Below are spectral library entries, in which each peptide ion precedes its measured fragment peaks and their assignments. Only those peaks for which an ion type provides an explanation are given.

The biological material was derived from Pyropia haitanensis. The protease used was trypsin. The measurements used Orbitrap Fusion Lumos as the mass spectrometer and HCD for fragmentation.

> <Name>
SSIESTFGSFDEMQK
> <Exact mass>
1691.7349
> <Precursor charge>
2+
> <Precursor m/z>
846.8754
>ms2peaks
147.113;7 y1
173.128;7 internal SI-CO
175.072;7 b2
201.123;8 internal SI
215.140;9 internal IE-CO
243.135;21 internal IE
257.162;9 y2-H2O
258.146;12 y2-NH3
270.146;53 b3-H2O
275.173;14 y2
288.157;14 b3
312.156;8 internal SIE-H2O
330.165;12 internal SIE
389.205;7 a4
399.192;9 b4-H2O
406.213;22 y3
417.200;23 b4
535.258;27 y4
536.231;11 y9-NH3++
650.283;25 y5
797.354;23 y6
884.385;25 y7
924.384;9 y8-NH3
941.408;100 y8
1088.477;70 y9
1189.525;35 y10
1276.552;58 y11
1387.578;11 y12-H2O
1405.606;29 y12
//
Assignment confidence: 99%

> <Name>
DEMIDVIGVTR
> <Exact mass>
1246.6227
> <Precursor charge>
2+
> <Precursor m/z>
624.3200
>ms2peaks
175.118;16 y1
217.081;27 a2
245.076;66 b2
376.122;17 b3
432.257;33 y4
545.339;29 y5
644.414;29 y6
759.441;100 y7
872.511;29 y8
1003.573;20 y9
//
Assignment confidence: 99%

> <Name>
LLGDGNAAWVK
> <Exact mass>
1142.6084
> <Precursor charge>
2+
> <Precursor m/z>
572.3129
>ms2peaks
129.102;2 y1-H2O
130.086;2 y1-NH3
147.113;6 y1
171.113;3 internal LG
199.181;73 a2
227.176;15 b2
246.182;6 y2
432.262;15 y3
503.304;7 y4
515.771;3 y10++
574.340;5 y5
745.403;16 y7
860.430;10 y8
899.432;3 y9-H2O
900.431;4 y9-NH3
917.449;100 y9
1030.535;18 y10
//
Assignment confidence: 99%

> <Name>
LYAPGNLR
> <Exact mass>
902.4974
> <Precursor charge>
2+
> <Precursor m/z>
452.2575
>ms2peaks
136.076;54 Y immonium
158.093;4 y1-NH3
175.119;12 y1
207.112;3 internal YA-CO
235.106;3 internal YA
249.160;87 a2
277.155;41 b2
278.664;38 y5++
348.193;2 b3
382.212;3 internal PGNL
459.267;18 y4
539.294;11 y5-NH3
556.320;100 y5
610.335;8 y6-NH3
627.357;93 y6
790.419;27 y7
//
Assignment confidence: 99%